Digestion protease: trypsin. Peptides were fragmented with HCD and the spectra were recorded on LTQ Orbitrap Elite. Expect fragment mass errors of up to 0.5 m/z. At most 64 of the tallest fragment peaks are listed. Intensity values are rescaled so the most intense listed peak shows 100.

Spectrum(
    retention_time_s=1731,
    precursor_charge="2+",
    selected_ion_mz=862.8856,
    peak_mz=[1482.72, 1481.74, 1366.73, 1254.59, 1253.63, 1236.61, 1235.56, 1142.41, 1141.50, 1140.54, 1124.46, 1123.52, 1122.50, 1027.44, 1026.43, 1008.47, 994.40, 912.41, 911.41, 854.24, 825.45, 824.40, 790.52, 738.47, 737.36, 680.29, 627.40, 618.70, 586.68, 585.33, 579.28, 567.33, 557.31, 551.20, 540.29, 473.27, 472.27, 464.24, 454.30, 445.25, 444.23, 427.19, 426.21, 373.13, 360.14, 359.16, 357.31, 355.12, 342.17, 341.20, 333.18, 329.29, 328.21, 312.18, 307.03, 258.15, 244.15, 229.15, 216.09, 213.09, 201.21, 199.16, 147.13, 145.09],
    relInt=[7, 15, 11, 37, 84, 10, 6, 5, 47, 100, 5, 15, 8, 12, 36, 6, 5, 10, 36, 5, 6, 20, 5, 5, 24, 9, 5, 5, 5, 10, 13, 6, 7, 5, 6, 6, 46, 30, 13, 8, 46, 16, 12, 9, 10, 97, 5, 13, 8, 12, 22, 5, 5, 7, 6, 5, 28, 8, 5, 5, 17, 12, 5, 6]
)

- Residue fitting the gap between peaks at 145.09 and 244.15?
  Observed 99.06, residue mass 99.07, matched to valine (V).

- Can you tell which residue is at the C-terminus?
  It is lysine (K).

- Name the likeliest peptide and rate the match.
  SGVDIINDSSGTDMGEK - near certain

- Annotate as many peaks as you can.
  147.13 y1
333.18 y3
464.24 y4
579.28 y5
680.29 y6
737.36 y7
824.40 y8
911.41 y9
1026.43 y10
1140.54 y11
1253.63 y12
627.40 y12^2+
1366.73 y13
1481.74 y14
145.09 b2
244.15 b3
359.16 b4
472.27 b5
585.33 b6
258.15 y2-H2O
1008.47 y10-H2O
1122.50 y11-H2O
1123.52 y11-NH3
1235.56 y12-H2O
1236.61 y12-NH3
341.20 b4-H2O
454.30 b5-H2O
567.33 b6-H2O
216.09 a3
444.23 a5
557.31 a6
360.14 b4 M+1
473.27 b5 M+1
738.47 y7 M+1
825.45 y8 M+1
912.41 y9 M+1
1027.44 y10 M+1
1124.46 y11-NH3 M+1
1141.50 y11 M+1
1254.59 y12 M+1
1482.72 y14 M+1